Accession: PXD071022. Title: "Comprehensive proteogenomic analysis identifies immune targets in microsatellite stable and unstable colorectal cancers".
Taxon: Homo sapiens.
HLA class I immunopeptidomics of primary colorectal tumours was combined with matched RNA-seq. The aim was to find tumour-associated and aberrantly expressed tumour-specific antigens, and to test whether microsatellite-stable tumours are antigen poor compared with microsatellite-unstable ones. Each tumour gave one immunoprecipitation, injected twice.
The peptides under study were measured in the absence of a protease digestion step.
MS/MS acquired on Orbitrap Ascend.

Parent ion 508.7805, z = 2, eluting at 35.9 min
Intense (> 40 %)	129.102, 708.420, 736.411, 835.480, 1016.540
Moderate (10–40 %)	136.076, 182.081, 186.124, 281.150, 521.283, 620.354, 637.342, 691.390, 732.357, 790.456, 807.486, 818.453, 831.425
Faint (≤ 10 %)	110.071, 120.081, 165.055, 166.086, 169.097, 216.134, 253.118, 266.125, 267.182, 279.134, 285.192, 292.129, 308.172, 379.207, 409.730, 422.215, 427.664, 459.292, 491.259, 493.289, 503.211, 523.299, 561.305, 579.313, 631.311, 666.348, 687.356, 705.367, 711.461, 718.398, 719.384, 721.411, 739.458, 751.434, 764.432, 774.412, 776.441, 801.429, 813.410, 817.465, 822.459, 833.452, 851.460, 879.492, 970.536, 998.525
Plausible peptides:
- SKGLHNVVY (confidence 98%)
Error: +1.3 ppm | Share of listed intensity explained: 48% | Cleavages seen: 5 of 8 | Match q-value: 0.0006 | Precursor neutral mass: 1015.546 Da | Residues the ladder does not order: S1-K2, G3-H5
Peaks accounted for: 182.081 [y1], 281.150 [y2], 801.429 [y7], 216.134 [b2], 523.299 [b5], 637.342 [b6], 736.411 [b7], 835.480 [b8], 718.398 [b7-H2O], 719.384 [b7-NH3], 817.465 [b8-H2O], 818.453 [b8-NH3], 409.730 [b8-NH3^2+], 708.420 [a7], 807.486 [a8], 308.172 [int. GLH], 422.215 [int. GLHN], 110.071 [immonium H], 136.076 [immonium Y]
Probable co-eluting peptide: GKVTKSYSF/2 at m/z 508.77, with 166.086 [y1], 186.124 [b2], 253.118 [y2], 285.192 [b3], 503.211 [y4], 631.311 [y5], 732.357 [y6], 764.432 [b7], 831.425 [y7], 851.460 [b8]